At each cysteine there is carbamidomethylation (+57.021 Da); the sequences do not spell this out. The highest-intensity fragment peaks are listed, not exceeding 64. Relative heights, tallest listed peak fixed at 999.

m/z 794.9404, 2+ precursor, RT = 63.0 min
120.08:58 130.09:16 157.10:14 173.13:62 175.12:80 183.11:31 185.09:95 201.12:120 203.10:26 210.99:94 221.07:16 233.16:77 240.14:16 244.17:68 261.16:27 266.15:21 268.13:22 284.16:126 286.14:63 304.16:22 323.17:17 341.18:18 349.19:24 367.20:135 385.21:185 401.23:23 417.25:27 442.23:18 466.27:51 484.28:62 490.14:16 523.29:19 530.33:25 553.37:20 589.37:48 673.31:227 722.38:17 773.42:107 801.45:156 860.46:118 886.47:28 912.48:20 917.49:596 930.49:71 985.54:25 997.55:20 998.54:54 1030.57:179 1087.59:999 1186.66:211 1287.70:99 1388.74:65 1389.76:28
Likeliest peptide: VTTTVGLGSGWLIER
Confidence in the match: secure
Precursor mass error: +2.6 ppm
Bond coverage: 12 of 14
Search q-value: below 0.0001
Species: Brucella abortus
Peak identities: y1+ +R = 175.12, y2+ +E = 304.16, y3+ +I = 417.25, y4+ +L = 530.33, y6+ +GW = 773.42, y7+ +S = 860.46, y8+ +G = 917.49, y9+ +L = 1030.57, y10+ +G = 1087.59, y11+ +V = 1186.66, y12+ +T = 1287.70, y13+ +T = 1388.74, b2+ +VT = 201.12, b2-H2O+ = 183.11, b3-H2O+ = 284.16, b4-H2O+ = 385.21, b5-H2O+ = 484.28, a2+ = 173.13, internal-VG = 157.10, internal-TT-H2O = 185.09, internal-TT = 203.10

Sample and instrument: The sample was sourced from Brucella abortus. The peptides result from digestion with trypsin. Spectra were acquired on Q Exactive.